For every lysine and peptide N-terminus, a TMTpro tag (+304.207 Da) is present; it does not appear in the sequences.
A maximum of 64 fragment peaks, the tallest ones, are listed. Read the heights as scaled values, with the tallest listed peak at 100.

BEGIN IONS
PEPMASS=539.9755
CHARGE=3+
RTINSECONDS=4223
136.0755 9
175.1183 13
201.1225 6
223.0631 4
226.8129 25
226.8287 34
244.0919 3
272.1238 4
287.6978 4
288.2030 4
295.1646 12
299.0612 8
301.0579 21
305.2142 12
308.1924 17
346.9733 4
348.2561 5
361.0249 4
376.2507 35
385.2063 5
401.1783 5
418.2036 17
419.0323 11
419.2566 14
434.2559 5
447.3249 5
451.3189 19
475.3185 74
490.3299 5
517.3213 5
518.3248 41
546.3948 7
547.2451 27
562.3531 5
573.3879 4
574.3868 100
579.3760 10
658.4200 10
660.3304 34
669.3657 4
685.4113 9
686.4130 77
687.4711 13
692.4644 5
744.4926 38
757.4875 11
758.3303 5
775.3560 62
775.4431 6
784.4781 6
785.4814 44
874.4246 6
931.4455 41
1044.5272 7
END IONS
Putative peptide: AVVLGVDIENER
Est. probability: 0.99
Formula: C64[13C]7H121N17[15N]2O23
Monoisotopic mass: 1616.9058 Da
Precursor error: -0.7 ppm
Matched intensity: 54%
Bond coverage: 10 of 11
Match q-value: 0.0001
Protein's organism: Bdellovibrio bacteriovorus
Precursor neutral mass: 1616.905 Da
Residues whose order the peaks leave open: N10-E11
What each peak is: 175.12 -> y1+ | 244.09 -> internal EN | 272.12 -> internal GVD | 305.21 -> whole tag | 348.26 -> a1+ | 376.25 -> b1+ | 385.21 -> internal LGVD | 401.18 -> y3-NH3+ | 418.20 -> y3+ | 447.32 -> a2+ | 475.32 -> b2+ | 546.39 -> a3+ | 547.25 -> y4+ | 574.39 -> b3+ | 660.33 -> y5+ | 687.47 -> b4+ | 744.49 -> b5+ | 758.33 -> y6-NH3+ | 775.36 -> y6+ | 874.42 -> y7+ | 931.45 -> y8+ | 1044.53 -> y9+

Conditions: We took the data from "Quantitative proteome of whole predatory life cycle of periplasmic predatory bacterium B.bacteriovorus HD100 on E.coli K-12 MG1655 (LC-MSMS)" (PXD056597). Source species: Bdellovibrio bacteriovorus HD100. Conditions of this sample: strain: HD100 and K-12 MG1655; material: cell pellet; genotype: wild type; medium: Ca/HEPES buffer. The peptides come from proteins digested with trypsin. Acquisition instrument: Orbitrap Fusion Lumos.